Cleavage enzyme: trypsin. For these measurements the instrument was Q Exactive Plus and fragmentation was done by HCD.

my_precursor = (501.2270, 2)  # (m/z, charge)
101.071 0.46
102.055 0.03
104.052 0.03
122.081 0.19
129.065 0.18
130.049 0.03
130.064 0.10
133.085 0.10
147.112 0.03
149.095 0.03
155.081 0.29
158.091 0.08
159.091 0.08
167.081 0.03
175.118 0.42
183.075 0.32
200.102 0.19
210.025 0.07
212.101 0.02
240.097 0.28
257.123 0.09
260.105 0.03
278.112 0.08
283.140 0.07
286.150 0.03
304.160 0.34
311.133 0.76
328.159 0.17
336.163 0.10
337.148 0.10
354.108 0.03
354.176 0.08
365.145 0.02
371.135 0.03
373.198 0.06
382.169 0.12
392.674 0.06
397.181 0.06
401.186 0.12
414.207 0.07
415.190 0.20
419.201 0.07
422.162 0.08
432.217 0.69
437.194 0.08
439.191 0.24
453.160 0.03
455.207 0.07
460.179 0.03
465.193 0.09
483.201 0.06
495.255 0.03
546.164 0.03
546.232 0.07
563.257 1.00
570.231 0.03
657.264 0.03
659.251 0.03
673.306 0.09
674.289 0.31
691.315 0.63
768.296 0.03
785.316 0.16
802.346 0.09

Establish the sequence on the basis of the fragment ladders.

Converting the precursor at m/z 501.2270 (2+) to neutral mass gives 1000.439 Da.

y ladder as read from the C-terminus, with water plus a proton (19.018) as the base:
y1 175.118: +156.100 = R
y2 304.160: +129.042 = E
y3 432.217: +128.057 = Q
y4 563.257: +131.040 = M
y5 691.315: +128.058 = Q
From: last y ion; to: whole peptide (MH+); difference: 310.13 = possibly F + Y (order not shown)

The b-ion series, read from the N-terminus, with a start of 1.007 (one proton):
b 183.075: +182.068 = an open gap
b 311.133: +128.058 = Q
b 439.191: +128.058 = Q
b 570.231: +131.040 = M
Last b ion to MH+ minus water: 413.21 = an open gap

Reading, N- to C-terminus: (182.068 Da)QQMQER (unresolved stretches are given as masses).

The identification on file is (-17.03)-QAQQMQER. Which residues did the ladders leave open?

(-17.03)-QA weighs 182.069, for the gap of 182.068.
Calculated mass 1000.440 Da; observed 1000.439 Da.

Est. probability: 99%
Peak annotations:
- 101.071: imm. Q
- 102.055: imm. E
- 104.052: imm. M
- 155.081: a2+
- 158.091: y1-NH3+
- 175.118: y1+
- 183.075: b2+
- 200.102: int AQ
- 257.123: int QQ
- 260.105: int QM
- 283.140: a3+
- 286.150: y2-H2O+
- 304.160: y2+
- 311.133: b3+
- 328.159: int AQQ
- 401.186: y6-H2O++
- 414.207: y3-H2O+
- 415.190: y3-NH3+
- 422.162: b4-NH3+
- 432.217: y3+
- 437.194: y7-NH3++
- 439.191: b4+
- 546.232: y4-NH3+
- 563.257: y4+
- 570.231: b5+
- 673.306: y5-H2O+
- 674.289: y5-NH3+
- 691.315: y5+
- 802.346: y6-NH3+